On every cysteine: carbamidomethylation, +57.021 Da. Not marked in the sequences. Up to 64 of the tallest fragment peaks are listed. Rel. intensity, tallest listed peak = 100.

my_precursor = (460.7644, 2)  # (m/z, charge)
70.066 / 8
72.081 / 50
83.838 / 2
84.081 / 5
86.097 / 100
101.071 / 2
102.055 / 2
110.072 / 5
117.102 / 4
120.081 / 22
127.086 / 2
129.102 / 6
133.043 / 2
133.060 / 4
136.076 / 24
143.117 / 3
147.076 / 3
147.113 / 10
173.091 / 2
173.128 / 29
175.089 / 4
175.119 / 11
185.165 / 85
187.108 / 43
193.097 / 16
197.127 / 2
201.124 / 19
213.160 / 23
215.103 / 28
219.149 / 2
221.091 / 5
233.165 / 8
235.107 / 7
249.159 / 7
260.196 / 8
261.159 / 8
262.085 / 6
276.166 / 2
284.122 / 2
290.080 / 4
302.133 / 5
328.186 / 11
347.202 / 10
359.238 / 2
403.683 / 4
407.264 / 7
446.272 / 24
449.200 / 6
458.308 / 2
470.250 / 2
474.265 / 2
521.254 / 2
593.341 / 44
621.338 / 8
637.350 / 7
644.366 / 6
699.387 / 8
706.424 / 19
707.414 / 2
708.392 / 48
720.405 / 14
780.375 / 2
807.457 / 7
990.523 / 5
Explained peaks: immonium V at 72.081, immonium L/I at 86.097, immonium F at 120.081, internal AT at 173.091, y1 at 175.119, internal VI-28 at 185.165, a2 at 187.108, internal VI at 213.160, b2 at 215.103, internal IF-28 at 233.165, internal IF at 261.159, y2 at 276.166, b3 at 328.186, y3 at 347.202, y4 at 446.272, y5 at 593.341, y6 at 706.424
ID: DVIFVATR
How sure: very strong, 99%
Mods: none
Elemental formula: C42H69N11O12
Matched intensity: 60%
Cleavages seen: 6 of 7
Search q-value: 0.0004
Protein: Small ribosomal subunit protein eS7y (RPS7B, Q9M885)
Location: 92-99
Protein's organism: Arabidopsis thaliana
Precursor neutral mass: 919.514 Da
Stretches of unproven order: D1-V2

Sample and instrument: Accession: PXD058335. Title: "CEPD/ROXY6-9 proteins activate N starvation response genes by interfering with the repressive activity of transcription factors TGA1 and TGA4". Source organism: Arabidopsis thaliana. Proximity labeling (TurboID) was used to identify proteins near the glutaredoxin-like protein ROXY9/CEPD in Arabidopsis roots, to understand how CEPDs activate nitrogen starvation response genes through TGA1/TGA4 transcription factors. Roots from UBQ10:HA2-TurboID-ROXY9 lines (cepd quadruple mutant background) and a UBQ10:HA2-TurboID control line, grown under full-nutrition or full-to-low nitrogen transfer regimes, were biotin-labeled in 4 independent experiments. Conditions of this sample: strain: Col-0; material: root; treatment: biotin 150 µM, 1 h; extract: streptavidin pull-down of biotinylated proteins. Proteins were digested with trypsin. Acquisition was done on Q Exactive HF. The software merged each recognised isotope cluster into one peak at charge 1.